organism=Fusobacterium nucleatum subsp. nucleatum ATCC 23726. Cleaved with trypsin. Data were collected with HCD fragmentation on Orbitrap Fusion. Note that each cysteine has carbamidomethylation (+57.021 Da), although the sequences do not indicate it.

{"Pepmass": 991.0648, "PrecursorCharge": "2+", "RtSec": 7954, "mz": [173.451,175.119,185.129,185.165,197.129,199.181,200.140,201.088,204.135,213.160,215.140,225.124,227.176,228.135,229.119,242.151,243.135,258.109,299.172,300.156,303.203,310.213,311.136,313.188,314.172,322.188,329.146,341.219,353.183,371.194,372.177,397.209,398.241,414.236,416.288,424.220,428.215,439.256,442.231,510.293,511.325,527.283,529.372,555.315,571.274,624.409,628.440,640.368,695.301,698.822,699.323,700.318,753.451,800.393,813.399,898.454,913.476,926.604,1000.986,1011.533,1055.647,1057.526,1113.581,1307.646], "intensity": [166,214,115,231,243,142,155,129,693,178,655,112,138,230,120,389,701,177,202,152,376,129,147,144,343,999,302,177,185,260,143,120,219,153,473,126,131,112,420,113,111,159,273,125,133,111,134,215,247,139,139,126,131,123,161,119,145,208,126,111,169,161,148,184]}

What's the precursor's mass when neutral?
Subtract 1.00728 from the m/z and multiply the result by 2: 1980.115 Da.

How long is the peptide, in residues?
Peptide length = 19 residues.

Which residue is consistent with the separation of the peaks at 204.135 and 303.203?
Observed 99.068, residue mass 99.068, matched to valine (V).

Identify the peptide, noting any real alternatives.
GAIEALEEIEGLQVILVGK
Probability: 99%

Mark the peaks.
- y2, 204.135
- b3, 242.151
- internal GLQ, 299.172
- internal IEG, 300.156
- y3, 303.203
- internal AIE, 314.172
- internal LQV, 341.219
- b4-18, 353.183
- b4, 371.194
- internal LEE, 372.177
- internal GLQV, 398.241
- a5, 414.236
- y4, 416.288
- b5-18, 424.220
- internal EGLQ, 428.215
- b5, 442.231
- y5, 529.372
- b6, 555.315
- y6, 628.440
- b8, 813.399
- y9, 926.604
- y10, 1055.647

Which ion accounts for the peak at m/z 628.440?
That peak, m/z 628.440, is y6: the last 6 residues (VILVGK), charge 1+.